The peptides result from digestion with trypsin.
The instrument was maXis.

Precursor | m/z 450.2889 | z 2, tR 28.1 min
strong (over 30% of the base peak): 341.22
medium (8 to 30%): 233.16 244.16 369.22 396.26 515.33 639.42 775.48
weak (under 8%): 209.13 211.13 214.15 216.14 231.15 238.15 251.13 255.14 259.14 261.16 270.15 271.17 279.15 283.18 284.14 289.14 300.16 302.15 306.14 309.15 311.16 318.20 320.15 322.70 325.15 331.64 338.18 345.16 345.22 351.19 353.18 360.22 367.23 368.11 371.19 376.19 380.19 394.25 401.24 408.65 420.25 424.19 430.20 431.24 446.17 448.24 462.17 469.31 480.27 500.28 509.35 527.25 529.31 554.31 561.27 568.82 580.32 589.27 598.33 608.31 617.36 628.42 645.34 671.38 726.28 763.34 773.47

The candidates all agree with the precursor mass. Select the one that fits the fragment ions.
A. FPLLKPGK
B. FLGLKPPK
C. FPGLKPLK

B

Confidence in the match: highly likely
Peak identities: 341.22 is y3, 244.16 is y2, 396.26 is int GLKP, 233.16 is a2, 639.42 is y6, 271.17 is b5-H2O²⁺, 261.16 is b2, 469.31 is y4